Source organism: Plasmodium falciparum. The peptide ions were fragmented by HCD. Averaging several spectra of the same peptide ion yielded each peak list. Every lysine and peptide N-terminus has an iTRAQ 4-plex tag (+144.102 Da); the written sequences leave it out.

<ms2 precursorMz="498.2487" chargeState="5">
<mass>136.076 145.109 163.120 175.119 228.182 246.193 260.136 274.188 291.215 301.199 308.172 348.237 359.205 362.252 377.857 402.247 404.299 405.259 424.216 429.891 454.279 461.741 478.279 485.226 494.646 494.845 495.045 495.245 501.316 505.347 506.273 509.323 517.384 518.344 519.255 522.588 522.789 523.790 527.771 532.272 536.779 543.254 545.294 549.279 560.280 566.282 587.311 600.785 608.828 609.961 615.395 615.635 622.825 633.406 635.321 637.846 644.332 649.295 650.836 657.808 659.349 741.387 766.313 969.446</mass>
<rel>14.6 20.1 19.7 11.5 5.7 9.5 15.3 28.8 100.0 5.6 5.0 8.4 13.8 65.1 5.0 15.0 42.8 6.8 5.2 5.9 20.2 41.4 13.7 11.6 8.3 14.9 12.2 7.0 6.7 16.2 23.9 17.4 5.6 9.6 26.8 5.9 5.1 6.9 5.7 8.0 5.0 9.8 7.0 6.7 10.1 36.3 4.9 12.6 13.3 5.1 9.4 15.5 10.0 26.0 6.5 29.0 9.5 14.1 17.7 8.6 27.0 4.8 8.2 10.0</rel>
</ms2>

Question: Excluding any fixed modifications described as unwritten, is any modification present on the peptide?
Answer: No reportable modification.

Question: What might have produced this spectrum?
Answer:
* DVFHKEENYDSFREEVR - 99%

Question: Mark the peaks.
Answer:
imm. Y 136.076
whole tag 145.109
y1 175.119
b1 260.136
y2 274.188
b2 359.205
b8+++ 429.891
y7++ 461.741
a3 478.279
prec-H2O^5 494.646
prec-NH3^5 494.845
prec-NH3^5 isotope 495.045
prec-NH3^5 2nd isotope 495.245
b3 506.273
y8++ 519.255
b10+++ 522.588
b6++ 522.789
y4 532.272
b7++ 587.311
y9++ 600.785
y13+++ 615.635
b8-H2O++ 635.321
b8++ 644.332
y10-NH3++ 649.295
y10++ 657.808

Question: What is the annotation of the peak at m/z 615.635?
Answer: At m/z 615.635 the ion is y13+++, which denotes the last 13 residues (KEENYDSFREEVR), charge 3+.

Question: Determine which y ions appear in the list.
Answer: y1, y2, y4, y7, y8, y9, y10 and y13.